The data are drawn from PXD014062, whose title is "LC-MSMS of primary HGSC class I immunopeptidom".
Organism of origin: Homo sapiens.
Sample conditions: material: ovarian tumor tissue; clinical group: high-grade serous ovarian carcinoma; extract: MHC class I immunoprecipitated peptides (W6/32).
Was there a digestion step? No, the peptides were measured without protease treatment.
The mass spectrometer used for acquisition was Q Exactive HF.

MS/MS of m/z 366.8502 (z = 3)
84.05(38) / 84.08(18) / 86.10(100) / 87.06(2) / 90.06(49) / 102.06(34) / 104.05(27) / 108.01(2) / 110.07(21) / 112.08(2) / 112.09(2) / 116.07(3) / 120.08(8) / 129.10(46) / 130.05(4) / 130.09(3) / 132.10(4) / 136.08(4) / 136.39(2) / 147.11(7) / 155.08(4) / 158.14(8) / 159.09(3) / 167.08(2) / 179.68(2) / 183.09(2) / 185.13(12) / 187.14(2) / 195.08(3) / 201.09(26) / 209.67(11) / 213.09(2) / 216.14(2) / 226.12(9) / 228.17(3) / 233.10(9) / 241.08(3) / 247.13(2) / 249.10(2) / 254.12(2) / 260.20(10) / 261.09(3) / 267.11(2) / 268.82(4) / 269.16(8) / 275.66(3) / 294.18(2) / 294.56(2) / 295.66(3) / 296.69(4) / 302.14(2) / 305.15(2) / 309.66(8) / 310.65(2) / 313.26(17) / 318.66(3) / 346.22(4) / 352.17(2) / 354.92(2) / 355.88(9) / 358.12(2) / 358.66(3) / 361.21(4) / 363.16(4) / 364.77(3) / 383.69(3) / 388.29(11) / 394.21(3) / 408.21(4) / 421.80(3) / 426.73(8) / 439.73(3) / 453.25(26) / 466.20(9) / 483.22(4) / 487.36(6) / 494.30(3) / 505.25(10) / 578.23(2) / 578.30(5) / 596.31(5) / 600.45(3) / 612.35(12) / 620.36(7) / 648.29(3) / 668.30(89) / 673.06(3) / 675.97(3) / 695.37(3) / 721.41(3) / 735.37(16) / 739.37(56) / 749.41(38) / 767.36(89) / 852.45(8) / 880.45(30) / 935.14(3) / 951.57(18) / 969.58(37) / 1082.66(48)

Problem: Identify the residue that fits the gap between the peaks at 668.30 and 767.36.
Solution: Delta = 99.06; match: valine (V) (residue mass 99.07).

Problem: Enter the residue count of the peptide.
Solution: 9 residues long.

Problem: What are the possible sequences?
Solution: MEHNRVLEA - confident

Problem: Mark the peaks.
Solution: immonium L/I = 86.10 | b(6) = 767.36 | b(5) = 668.30 | a(6) = 739.37 | y(1) = 90.06 | immonium E-H2O = 84.05 | immonium E = 102.06 | b(7) = 880.45 | immonium M = 104.05 | y(2)-H2O = 201.09 | immonium H = 110.07 | b(8)²⁺ = 505.25 | a(2) = 233.10 | a(7) = 852.45 | internal HNR = 408.21 | b(2) = 261.09 | immonium R-NH3 = 112.09 | y(5)²⁺ = 294.18 | immonium N = 87.06
Probable second peptide in the scan: EENKLVKKI (3+), giving y(1) = 132.10 | y(2) = 260.20 | y(3) = 388.29 | y(4) = 487.36 | y(5) = 600.45 | b(8) = 969.58